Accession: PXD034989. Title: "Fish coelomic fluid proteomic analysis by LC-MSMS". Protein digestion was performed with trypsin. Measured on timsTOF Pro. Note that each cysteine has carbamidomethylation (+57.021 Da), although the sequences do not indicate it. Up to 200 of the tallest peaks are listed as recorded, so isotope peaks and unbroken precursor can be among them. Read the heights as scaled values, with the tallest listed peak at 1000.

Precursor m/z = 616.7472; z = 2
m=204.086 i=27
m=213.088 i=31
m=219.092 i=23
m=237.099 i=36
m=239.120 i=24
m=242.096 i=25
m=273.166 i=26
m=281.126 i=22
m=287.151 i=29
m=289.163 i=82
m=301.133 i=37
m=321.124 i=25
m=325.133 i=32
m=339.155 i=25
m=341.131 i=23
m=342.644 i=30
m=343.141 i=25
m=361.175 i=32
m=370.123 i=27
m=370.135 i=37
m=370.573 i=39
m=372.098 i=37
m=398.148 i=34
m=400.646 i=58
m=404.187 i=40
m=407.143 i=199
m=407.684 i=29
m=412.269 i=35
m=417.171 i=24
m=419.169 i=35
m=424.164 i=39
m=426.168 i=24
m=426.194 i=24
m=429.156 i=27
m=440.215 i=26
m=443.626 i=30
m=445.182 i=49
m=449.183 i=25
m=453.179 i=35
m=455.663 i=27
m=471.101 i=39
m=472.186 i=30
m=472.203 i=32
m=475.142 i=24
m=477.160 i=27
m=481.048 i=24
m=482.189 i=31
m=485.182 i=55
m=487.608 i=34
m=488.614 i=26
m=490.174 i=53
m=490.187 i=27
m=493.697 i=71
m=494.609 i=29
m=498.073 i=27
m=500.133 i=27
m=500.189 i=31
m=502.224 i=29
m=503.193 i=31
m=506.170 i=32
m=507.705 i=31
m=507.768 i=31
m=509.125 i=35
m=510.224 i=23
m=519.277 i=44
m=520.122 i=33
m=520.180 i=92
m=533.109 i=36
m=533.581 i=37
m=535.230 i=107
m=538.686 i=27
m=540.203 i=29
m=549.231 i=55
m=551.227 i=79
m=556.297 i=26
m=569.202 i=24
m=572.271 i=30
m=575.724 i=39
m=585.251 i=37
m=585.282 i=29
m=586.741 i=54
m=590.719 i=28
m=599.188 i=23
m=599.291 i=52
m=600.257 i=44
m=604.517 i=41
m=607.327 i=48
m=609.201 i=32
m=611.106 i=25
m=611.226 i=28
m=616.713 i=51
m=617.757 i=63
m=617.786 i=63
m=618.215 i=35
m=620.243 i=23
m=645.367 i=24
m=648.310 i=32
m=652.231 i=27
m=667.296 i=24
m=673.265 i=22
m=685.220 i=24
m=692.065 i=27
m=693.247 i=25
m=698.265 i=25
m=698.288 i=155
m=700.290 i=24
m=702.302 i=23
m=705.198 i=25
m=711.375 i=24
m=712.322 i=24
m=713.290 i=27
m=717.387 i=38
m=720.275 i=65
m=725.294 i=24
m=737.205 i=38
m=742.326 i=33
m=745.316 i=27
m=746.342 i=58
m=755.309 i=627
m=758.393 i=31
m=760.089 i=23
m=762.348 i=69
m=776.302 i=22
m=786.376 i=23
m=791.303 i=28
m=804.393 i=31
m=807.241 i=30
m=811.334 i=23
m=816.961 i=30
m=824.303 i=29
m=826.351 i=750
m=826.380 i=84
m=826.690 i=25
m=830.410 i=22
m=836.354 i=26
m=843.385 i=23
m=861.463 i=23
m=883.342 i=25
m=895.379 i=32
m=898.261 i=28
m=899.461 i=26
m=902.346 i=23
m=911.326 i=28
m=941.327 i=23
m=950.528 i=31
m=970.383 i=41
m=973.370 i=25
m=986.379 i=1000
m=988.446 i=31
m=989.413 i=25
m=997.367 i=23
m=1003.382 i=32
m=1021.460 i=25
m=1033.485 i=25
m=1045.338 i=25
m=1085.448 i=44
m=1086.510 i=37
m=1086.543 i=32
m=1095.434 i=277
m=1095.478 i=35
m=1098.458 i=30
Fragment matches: 289.163 -> y3 | 404.187 -> y4 | 535.230 -> y5 | 698.288 -> y6 | 755.309 -> y7 | 826.351 -> y8 | 986.379 -> y9 | 493.697 -> y9^2 | 1085.448 -> y10 | 407.143 -> b3 | 698.265 -> b6 | 341.131 -> y6-NH3^2 | 485.182 -> y9-NH3^2 | 343.141 -> b3-CH4SO
Best hit: M[Oxidation]VCAGYMDGGR, probability 0.99
Molecular formula: C48H77N15O17S3 | Calculated mass: 1231.4784 Da | Error: +1.2 ppm | Matched intensity: 39% | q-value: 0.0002